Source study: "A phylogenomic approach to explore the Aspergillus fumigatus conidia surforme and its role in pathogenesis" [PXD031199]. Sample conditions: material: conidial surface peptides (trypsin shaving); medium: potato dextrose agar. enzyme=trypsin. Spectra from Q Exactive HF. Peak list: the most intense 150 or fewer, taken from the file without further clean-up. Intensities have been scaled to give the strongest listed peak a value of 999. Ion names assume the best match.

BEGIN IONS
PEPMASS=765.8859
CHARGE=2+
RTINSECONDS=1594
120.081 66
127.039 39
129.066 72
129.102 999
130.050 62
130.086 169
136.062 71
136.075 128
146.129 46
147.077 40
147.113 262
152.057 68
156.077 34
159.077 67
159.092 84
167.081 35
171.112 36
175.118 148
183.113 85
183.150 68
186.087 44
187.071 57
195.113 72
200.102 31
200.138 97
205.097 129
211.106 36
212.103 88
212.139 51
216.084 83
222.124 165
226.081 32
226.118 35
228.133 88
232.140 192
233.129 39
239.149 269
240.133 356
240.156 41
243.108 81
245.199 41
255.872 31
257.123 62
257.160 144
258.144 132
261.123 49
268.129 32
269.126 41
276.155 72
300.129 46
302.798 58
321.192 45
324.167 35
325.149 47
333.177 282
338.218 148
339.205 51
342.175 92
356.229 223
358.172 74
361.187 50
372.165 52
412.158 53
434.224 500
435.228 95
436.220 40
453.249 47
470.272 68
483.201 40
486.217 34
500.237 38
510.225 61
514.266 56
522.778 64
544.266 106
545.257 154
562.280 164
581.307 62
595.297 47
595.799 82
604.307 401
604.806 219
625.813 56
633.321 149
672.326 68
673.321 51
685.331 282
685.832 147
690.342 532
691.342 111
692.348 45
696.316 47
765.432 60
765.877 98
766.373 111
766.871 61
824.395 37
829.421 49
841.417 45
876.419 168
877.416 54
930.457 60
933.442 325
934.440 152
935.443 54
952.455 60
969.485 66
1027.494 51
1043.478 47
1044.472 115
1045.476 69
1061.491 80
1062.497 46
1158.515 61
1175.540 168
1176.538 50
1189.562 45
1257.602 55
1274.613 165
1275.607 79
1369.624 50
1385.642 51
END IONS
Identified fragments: 129.066: int GA, 129.102: y1-H2O, 130.086: y1-NH3, 147.113: y1, 159.077: int TG, 159.092: W immonium, 186.087: int QG, 187.071: int GE, 200.102: int AQ, 200.138: int QV-CO, 228.133: int QV, 239.149: b2-H2O, 240.133: b2-NH3, 243.108: int NQ, 257.123: int GAQ, 257.160: b2, 258.144: y2-H2O, 276.155: y2, 300.129: int NQG, 333.177: y3, 338.218: b3-H2O, 339.205: b3-NH3, 342.175: int QVN, 356.229: b3, 358.172: int GAQT, 372.165: int QGW, 434.224: y4, 435.228: y4 iso1, 453.249: b4-NH3, 470.272: b4, 544.266: y5-H2O, 545.257: y5-NH3, 562.280: y5, 581.307: b5-NH3, 633.321: y6, 672.326: y7-H2O, 673.321: y7-NH3, 690.342: y7, 691.342: y7 iso1, 692.348: y7 iso2, 876.419: y8, 877.416: y8 iso1, 933.442: y9, 934.440: y9 iso1, 935.443: y9 iso2, 952.455: b9-NH3, 969.485: b9, 1044.472: y10-NH3, 1045.476: y10-NH3 iso1, 1061.491: y10, 1062.497: y10 iso1, 1158.515: y11-NH3, 1175.540: y11, 1176.538: y11 iso1, 1274.613: y12, 1275.607: y12 iso1, 1385.642: y13-NH3
Leading candidate: KQVNQGWGAQTGEK
Est. probability: 99%
Also possible: none found
Mods: none
Calculated mass: 1529.7587 Da
Matched intensity: 63%
Bond coverage: 12 of 13
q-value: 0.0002
Measured neutral mass: 1529.757 Da